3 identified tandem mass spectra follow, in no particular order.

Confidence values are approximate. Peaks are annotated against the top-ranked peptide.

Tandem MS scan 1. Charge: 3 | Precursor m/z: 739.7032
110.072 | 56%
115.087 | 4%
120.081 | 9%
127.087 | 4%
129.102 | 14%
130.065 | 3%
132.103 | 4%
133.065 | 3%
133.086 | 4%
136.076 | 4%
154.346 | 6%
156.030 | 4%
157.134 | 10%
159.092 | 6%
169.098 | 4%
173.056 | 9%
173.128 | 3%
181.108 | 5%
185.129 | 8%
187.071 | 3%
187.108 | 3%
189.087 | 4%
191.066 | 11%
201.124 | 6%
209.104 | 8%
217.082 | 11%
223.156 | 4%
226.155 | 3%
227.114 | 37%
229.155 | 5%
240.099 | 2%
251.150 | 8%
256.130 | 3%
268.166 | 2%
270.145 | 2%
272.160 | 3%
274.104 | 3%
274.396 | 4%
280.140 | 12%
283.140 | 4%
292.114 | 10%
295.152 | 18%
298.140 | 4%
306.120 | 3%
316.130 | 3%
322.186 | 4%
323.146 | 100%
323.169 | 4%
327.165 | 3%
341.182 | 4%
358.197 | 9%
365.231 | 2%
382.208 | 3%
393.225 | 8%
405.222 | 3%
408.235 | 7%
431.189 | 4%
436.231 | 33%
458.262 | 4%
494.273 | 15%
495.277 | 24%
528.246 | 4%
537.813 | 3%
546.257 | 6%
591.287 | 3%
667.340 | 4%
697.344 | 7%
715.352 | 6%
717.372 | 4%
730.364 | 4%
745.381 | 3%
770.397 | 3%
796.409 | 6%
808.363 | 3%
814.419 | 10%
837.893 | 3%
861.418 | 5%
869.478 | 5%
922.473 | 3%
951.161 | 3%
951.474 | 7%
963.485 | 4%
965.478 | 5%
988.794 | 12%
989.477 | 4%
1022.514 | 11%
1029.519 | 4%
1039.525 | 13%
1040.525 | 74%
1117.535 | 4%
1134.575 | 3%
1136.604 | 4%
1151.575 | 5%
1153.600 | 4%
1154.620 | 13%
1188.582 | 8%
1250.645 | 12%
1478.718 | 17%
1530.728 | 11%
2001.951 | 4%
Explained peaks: y2 +DG 191.066, y3 +T 292.114, y8 861.418, y9 +Q 989.477, y10 +Q 1117.535, y11 +A 1188.582, b2 +AL 185.129, b3 +S 272.160, b5 +SV 458.262, b7 +QE 715.352, b10 +SQV 1029.519, b18^2 963.485, y2-H2O 173.056, y3-H2O 274.104, b4-H2O 341.182, b7-H2O 697.344, a2 157.134, imm(W) 159.092
Suggested sequence: ALSSVQESQVAQQARGWVTDG
Probability correct: 90%
Mods: none | Backbone bonds with an ion: 10 of 20 | Stretches of unproven order: A1-L2, S4-V5, Q6-E7, S8-V10, A14-V18, D20-G21

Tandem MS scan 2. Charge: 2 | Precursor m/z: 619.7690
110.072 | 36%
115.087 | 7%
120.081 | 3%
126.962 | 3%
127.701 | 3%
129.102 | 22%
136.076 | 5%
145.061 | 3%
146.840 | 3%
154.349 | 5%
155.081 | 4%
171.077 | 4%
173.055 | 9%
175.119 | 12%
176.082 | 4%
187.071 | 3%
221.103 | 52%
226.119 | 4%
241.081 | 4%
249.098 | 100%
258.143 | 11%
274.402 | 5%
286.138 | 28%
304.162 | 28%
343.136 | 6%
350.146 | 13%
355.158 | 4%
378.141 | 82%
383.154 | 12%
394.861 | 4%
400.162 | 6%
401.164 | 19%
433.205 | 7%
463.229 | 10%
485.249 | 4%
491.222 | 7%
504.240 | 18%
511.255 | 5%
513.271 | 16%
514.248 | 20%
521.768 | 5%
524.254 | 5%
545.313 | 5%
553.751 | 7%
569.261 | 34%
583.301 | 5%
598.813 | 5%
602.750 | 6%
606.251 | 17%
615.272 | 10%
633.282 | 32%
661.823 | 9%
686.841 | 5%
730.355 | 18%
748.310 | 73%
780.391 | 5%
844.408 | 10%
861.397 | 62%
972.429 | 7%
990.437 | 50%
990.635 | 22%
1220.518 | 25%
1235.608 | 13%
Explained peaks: y1 +R 175.119, y2 +E 304.162, y3 +E 433.205, y4 +A 504.240, y5 +E 633.282, y6 +D 748.310, y7 +L 861.397, y8 +E 990.437, b2 +(pyro)-QH 249.098, b3 +E 378.141, b4 +L 491.222, b5 +D 606.251, y5-H2O 615.272, y8-H2O 972.429, a2 221.103, a3 350.146, a4 463.229, imm(H) 110.072
Suggested sequence: (pyro)-QHELDEAEER
Probability correct: 99%
Mods: cyclisation to pyroglutamate on the N-terminus | Backbone bonds with an ion: 8 of 9 | Stretches of unproven order: Q1-H2

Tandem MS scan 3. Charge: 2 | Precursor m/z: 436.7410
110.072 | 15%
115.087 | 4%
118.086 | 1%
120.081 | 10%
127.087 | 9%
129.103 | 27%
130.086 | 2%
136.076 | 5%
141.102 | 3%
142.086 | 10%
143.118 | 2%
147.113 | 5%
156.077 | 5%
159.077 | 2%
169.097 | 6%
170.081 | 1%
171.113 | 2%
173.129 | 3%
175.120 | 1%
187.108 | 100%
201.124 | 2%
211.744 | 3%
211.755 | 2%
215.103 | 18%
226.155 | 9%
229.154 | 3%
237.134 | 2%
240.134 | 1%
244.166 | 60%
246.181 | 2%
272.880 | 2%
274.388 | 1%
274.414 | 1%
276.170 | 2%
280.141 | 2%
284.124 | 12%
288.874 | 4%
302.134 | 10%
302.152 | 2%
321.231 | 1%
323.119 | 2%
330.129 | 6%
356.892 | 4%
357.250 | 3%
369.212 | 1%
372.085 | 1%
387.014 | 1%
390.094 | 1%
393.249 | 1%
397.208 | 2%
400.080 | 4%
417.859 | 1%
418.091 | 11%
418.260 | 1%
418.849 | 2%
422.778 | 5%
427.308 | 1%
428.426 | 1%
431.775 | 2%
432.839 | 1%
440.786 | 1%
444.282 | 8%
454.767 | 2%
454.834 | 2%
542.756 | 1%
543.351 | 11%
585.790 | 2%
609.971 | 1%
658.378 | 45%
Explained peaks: y1 +K 147.113, y2 +P 244.166, y3 +L 357.250, y4 +S 444.282, y5 +V 543.351, y6 +D 658.378, b2 +DV 215.103, b3 +D 330.129, y1-H2O 129.103, y1-NH3 130.086, y2-H2O 226.155, a2 187.108, a3 302.134, internal-SL-CO 173.129, internal-SL 201.124
Suggested sequence: DVDVSLPK
Probability correct: 95%
Mods: none | Backbone bonds with an ion: 6 of 7 | Stretches of unproven order: D1-V2

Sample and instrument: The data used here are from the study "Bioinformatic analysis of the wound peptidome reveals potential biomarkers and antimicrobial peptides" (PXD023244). The specimen is from Homo sapiens. The study characterizes the low molecular weight peptidome of human wound fluids (sterile acute drainage fluid after mastectomy, and dressing fluid from non-infected and infected facial skin graft wounds) to find biomarkers and antimicrobial peptides. Experimental condition: material: wound fluid; method: Q Exactive HF-X, label free, data-dependent acquisition. Prep note: protease digestion skipped.